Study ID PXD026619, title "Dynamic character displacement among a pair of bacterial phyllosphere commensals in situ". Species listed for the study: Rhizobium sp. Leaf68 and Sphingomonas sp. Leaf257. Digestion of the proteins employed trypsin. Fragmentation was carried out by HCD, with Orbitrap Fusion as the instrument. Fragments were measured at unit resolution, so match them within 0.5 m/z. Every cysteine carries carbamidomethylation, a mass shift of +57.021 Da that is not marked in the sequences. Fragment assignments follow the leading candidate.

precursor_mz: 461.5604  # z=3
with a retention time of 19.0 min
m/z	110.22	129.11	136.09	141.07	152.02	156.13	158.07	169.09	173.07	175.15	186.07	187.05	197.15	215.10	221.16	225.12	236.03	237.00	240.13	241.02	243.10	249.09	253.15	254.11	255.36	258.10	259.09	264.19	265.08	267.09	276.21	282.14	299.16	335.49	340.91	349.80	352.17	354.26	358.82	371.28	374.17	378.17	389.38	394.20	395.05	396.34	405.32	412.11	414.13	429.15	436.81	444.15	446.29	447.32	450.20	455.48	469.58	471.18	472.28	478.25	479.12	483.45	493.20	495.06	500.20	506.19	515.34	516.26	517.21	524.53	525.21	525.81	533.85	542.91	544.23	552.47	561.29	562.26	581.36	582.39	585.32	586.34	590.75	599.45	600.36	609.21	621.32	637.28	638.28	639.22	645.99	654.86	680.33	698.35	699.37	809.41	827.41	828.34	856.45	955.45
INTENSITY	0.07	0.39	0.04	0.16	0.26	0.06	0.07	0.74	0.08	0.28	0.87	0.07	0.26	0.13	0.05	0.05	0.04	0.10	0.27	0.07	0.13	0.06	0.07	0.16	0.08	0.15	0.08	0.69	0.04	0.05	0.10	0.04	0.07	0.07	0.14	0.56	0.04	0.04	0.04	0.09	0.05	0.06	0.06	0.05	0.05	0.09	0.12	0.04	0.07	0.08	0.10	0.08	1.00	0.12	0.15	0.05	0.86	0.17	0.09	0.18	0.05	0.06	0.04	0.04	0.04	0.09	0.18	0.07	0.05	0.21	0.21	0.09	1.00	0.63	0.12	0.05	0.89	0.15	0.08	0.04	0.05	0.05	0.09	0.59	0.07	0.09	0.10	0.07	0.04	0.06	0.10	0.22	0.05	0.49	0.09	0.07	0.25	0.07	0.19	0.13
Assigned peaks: [(175.15, "y1"), (276.21, "y2"), (389.38, "y3"), (446.29, "y4"), (561.29, "y5"), (698.35, "y6"), (349.80, "y6^2+"), (827.41, "y7"), (955.45, "y8"), (478.25, "y8^2+"), (542.91, "y9^2+"), (599.45, "y10^2+"), (186.07, "b2"), (299.16, "b3"), (469.58, "b8^2+"), (371.28, "y3-18"), (544.23, "y5-17"), (680.33, "y6-18"), (809.41, "y7-18"), (405.32, "y7-18^2+"), (169.09, "b2-17"), (282.14, "b3-17"), (110.22, "Imm-H"), (447.32, "y4 iso1"), (562.26, "y5 iso1"), (699.37, "y6 iso1"), (828.34, "y7 iso1")]
Peptide matches:
  GQIEQEHN[+0.9840]GLTR | 99%
Mass error: +0.6 ppm
Bond coverage: 10 of 11
Order not fixed by the main ion series: G1-Q2